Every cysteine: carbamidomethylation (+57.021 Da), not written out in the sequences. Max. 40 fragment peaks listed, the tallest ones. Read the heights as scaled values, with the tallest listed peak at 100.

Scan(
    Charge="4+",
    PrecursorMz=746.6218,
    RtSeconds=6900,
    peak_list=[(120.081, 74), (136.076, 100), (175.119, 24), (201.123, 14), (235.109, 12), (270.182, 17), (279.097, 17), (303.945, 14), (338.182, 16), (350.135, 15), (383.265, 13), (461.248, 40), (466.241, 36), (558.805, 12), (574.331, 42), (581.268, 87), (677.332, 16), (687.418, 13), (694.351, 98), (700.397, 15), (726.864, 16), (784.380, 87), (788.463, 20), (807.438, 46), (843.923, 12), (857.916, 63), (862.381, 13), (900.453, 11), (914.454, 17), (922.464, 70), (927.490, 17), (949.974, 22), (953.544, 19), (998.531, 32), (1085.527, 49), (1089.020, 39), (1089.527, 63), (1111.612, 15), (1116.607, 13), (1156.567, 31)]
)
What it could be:
- RPW[Dioxidation]FAGDKVTYVDFLAYDILDQYR | 80%
- another sequence or form | 20%
Precursor neutral mass: 2982.458 Da
Peak identities: 120.081 F immonium, 136.076 Y immonium, 175.119 y1+, 201.123 int VT, 235.109 int AY, 279.097 int YD, 338.182 y2+, 350.135 int AYD, 466.241 y3+, 581.268 y4+, 677.332 b11++, 694.351 y5+, 726.864 b12++, 784.380 b13++, 807.438 y6+, 857.916 b14++, 862.381 b7+, 914.454 b15++, 922.464 y7+, 949.974 b16++, 1085.527 y8+, 1089.020 b18++, 1089.527 b18++ iso1, 1156.567 y9+

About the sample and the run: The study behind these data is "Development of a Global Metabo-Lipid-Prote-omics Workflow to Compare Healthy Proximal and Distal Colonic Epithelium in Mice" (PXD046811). The specimen is from Mus musculus. The sample: genotype: wild type; health: healthy. Proteins were proteolysed with trypsin. Which instrument and fragmentation? Q Exactive HF-X and HCD.